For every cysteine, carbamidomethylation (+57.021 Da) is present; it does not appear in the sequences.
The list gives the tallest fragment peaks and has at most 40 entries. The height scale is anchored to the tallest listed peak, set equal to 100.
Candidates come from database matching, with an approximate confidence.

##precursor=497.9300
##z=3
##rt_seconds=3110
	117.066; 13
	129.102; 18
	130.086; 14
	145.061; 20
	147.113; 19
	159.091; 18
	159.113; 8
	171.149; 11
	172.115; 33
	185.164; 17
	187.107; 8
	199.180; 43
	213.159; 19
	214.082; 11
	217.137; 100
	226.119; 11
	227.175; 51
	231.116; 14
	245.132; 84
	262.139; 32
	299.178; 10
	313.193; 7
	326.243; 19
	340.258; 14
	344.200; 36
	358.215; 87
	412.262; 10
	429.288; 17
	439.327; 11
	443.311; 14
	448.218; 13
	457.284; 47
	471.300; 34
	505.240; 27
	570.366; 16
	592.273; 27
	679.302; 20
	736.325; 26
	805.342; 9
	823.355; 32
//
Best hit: MLIIVVSGSSGWDK
How sure: 0.90
Molecular formula: C67H110N16O20S | Precursor error: -8.1 ppm | Intensity explained: 78% | Cleavages seen: 12 of 13 | Protein match: Histamine N-methyltransferase (HNMT, P50135) | Protein's organism: Homo sapiens | Precursor neutral mass: 1490.768 Da
Interpreted peaks:
* 217.137 = a2
* 358.215 = b3
* 245.132 = b2
* 227.175 = LI internal
* 199.180 = LI-CO internal
* 471.300 = b4
* 262.139 = y2
* 823.355 = y8
* 592.273 = y5
* 505.240 = y4
* 736.325 = y7
* 679.302 = y6
* 145.061 = SG internal
* 213.159 = IV internal
* 326.243 = IIV internal
* 147.113 = y1
* 159.091 = imm W
* 129.102 = y1-H2O
* 185.164 = IV-CO internal
* 570.366 = b5
* 340.258 = LII internal
* 130.086 = y1-NH3
* 117.066 = SG-CO internal
* 448.218 = y3
* 439.327 = LIIV internal
* 805.342 = y8-H2O
* 187.107 = VS internal
* 159.113 = VS-CO internal

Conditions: Sample: Homo sapiens. Digestion was done with trypsin. Fragmentation technique: HCD.